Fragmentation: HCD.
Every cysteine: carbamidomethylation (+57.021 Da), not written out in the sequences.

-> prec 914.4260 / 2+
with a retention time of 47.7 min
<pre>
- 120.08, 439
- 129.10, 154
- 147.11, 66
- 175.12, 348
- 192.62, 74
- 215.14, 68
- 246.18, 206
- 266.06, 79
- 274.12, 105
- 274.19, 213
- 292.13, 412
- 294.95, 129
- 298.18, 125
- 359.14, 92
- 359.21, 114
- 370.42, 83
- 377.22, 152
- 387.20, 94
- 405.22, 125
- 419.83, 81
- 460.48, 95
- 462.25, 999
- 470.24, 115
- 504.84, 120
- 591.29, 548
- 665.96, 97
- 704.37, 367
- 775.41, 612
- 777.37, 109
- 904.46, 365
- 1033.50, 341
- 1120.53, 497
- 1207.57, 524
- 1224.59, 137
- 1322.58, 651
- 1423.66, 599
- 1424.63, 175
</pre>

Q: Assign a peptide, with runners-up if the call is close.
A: FGSLTDSSEEALEGMVR - 99%

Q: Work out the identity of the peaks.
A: F immonium = 120.08, y(1)+ = 175.12, internal LT = 215.14, b(3)-H2O+ = 274.12, y(2)+ = 274.19, b(3)+ = 292.13, a(4)+ = 377.22, b(4)-H2O+ = 387.20, b(4)+ = 405.22, y(4)+ = 462.25, y(5)+ = 591.29, y(6)+ = 704.37, y(7)+ = 775.41, y(8)+ = 904.46, y(9)+ = 1033.50, y(10)+ = 1120.53, y(11)+ = 1207.57, y(12)+ = 1322.58, y(13)+ = 1423.66

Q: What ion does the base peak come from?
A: The peak at m/z 462.25 comes from y(4)+, that is, the last 4 residues (GMVR), charge 1+.

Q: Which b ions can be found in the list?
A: b3 and b4.

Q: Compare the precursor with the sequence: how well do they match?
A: Theoretical m/z = 914.4251, thus error = +1.0 ppm.

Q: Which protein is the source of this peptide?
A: Connector enhancer of kinase suppressor of ras 1 (CNKSR1, Q969H4), residues 566 to 582.